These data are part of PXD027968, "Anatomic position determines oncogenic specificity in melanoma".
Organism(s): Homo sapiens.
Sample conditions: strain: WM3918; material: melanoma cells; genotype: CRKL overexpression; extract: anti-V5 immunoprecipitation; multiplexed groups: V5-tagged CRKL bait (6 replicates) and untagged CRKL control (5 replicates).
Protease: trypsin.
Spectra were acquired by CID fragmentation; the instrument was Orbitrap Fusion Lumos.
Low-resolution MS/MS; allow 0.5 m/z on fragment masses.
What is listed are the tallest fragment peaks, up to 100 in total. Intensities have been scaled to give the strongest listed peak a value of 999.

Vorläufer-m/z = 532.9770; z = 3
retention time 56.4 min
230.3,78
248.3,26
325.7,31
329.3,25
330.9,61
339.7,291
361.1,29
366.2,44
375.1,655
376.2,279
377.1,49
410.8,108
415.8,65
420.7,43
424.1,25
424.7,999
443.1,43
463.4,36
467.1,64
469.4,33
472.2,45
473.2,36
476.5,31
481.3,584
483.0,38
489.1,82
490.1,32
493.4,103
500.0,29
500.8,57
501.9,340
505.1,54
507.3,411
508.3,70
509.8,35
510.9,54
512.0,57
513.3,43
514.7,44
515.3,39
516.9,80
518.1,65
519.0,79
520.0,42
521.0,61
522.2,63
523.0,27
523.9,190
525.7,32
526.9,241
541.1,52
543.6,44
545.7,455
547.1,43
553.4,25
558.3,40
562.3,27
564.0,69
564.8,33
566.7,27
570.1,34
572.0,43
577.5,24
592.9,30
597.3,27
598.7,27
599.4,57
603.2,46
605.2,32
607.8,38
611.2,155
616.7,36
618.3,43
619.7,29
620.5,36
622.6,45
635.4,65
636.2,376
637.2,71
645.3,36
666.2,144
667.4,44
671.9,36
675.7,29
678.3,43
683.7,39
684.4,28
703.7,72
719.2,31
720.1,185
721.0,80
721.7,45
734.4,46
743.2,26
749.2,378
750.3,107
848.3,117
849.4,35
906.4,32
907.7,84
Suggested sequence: (+229.16)-VPDHAVLEMK(+229.16)
Confidence in the match: 99%
Modified residues: a TMT 6/10/11-plex tag on the N-terminus and a TMT 6/10/11-plex tag on K10 | Elemental formula: C66[13C]8H123N15[15N]2O19S | Calculated monoisotopic mass: 1595.9111 Da | Bond coverage: 5 of 9 | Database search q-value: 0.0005 | From protein: Heterogeneous nuclear ribonucleoprotein U-like protein 1 (HNRNPUL1, Q9BUJ2) | Position in protein: 553-562 | Protein's organism: Homo sapiens | Observed mass: 1595.909 Da | Stretches of unproven order: V1-H4, V6-L7
Peaks accounted for:
- b4^2, 339.7
- b5^2, 375.1
- y1, 376.2
- y1 isotope, 377.1
- y5^2 or b6^2, 424.7
- b7^2, 481.3
- y2-18, 489.1
- y2, 507.3
- y2 isotope, 508.3
- prec-18^3, 526.9
- b8^2, 545.7
- b9^2, 611.2
- y3, 636.2
- y3 isotope, 637.2
- b4, 678.3
- y4 or b5, 749.2
- y5 or b6, 848.3